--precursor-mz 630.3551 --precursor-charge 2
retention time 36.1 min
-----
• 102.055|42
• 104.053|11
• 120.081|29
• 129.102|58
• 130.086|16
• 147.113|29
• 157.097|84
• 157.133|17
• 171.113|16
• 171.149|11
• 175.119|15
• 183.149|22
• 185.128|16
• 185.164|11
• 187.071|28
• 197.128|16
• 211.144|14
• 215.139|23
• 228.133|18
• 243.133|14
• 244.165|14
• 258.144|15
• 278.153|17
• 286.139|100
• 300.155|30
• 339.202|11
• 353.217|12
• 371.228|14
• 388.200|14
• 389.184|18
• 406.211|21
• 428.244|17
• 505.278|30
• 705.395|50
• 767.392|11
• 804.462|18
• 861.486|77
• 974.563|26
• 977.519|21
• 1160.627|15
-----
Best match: VGELGVSIVQMK
Posterior probability: 99%
Molecular formula: C55H98N14O17S; Precursor mass error: +0.1 ppm; Intensity explained: 76%; Backbone bonds with an ion: 10 of 11; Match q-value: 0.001; Protein: Uncharacterized protein (PCOR1329_LOCUS17009, A0ABN9R288); Peptide ends: one end was not made by the enzyme
Fragment annotation: 147.113 (y1) | 278.153 (y2) | 406.211 (y3) | 505.278 (y4) | 705.395 (y6) | 804.462 (y7) | 861.486 (y8) | 974.563 (y9) | 1160.627 (y11) | 157.097 (b2) | 286.139 (b3) | 130.086 (y1-NH3) | 388.200 (y3-H2O) | 389.184 (y3-NH3) | 129.102 (a2) | 258.144 (a3) | 171.113 (int LG) | 187.071 (int GE) | 215.139 (int EL-CO) | 228.133 (int VQ) | 243.133 (int EL) | 300.155 (int GEL) | 102.055 (imm E) | 104.053 (imm M)

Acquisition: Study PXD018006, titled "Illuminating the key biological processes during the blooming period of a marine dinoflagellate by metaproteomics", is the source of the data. Taxonomy: Prorocentrum donghaiense. The digesting enzyme was trypsin. Measured on Q Exactive HF (HCD).